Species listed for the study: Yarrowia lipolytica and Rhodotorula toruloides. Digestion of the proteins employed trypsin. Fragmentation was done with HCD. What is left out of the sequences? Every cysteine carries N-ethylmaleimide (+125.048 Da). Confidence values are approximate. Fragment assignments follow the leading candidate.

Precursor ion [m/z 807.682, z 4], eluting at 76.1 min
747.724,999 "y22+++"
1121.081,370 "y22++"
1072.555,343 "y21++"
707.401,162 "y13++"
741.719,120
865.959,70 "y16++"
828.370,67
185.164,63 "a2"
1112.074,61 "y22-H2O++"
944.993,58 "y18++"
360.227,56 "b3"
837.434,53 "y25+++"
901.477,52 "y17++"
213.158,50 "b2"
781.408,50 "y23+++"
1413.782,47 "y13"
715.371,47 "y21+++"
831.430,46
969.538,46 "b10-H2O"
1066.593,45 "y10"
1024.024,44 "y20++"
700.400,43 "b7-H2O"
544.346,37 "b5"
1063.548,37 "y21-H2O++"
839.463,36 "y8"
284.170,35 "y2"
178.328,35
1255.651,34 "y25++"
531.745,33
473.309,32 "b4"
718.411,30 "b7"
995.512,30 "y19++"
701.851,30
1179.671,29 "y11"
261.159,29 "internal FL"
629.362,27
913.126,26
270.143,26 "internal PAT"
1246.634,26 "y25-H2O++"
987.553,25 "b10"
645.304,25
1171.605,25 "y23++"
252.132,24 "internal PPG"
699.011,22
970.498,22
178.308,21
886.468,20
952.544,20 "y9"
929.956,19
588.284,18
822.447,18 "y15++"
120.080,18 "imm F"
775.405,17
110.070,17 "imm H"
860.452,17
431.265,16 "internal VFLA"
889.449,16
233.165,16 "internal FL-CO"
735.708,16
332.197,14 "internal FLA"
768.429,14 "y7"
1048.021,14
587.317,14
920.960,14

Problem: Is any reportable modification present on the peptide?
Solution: Negative.

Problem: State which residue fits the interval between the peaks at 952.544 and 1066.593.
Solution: Gap 114.049: asparagine (N), residue mass 114.043.

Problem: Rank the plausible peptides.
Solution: LVFLASSPATPPGTSASTEPHLNLANLASVHK
Conf.: high
Competing matches: none

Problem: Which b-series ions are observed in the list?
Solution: b2, b3, b4, b5, b7 and b10.

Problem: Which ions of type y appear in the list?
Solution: y2, y7, y8, y9, y10, y11, y13, y15, y16, y17, y18, y19, y20, y21, y22, y23 and y25.